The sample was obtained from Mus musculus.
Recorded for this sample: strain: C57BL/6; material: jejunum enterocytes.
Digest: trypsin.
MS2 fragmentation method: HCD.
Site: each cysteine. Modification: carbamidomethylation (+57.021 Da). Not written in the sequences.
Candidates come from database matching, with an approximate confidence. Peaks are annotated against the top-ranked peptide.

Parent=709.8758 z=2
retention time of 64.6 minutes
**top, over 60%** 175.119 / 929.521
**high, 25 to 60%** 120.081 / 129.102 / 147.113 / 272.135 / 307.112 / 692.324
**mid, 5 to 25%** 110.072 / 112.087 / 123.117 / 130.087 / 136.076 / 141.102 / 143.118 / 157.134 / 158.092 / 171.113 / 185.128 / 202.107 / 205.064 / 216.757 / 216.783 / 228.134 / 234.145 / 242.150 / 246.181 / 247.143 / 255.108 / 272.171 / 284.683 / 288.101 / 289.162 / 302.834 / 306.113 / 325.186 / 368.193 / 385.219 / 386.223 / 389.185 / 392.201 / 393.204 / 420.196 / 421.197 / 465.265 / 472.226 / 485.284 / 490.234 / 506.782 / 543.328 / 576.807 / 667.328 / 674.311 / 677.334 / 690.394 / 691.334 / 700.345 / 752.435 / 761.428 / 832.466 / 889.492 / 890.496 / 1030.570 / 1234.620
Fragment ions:
- 175.12: y1 +R
- 272.17: y2 +P
- 543.33: y5 +SAL
- 690.39: y6 +F
- 761.43: y7 +A
- 832.47: y8 +A
- 929.52: y9 +P
- 465.27: y9(2+)
- 1030.57: y10 +T
- 1234.62: y12 +GM[Oxidation]
- 185.13: b2 +AL
- 242.15: b3 +G
- 389.19: b4 +M[Oxidation]
- 490.23: b5 +T
- 158.09: y1-NH3
- 506.78: y10-H2O(2+)
- 325.19: b4-CH4SO
- 472.23: b5-H2O
- 157.13: a2
- 143.12: int(LG-CO)
- 171.11: int(LG)
- 205.06: int(GM[Oxidation])
- 288.10: int(GM[Oxidation]T-H2O)
- 306.11: int(GM[Oxidation]T)
- 112.09: imm(R-NH3)
- 120.08: imm(F)
Leading candidate: ALGM[Oxidation]TPAAFSALPR
Confidence: 99%
Modifications: oxidation on M4
Formula: C63H103N17O18S
Calculated monoisotopic mass: 1417.7388 Da
Precursor error: -1.2 ppm
Intensity explained: 50%
Cleavages seen: 10 of 13
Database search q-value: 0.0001
Source protein: Villin-1 (Vil1, Q62468)
Position in protein: 801-814
Taxon: Mus musculus
Precursor neutral mass: 1417.737 Da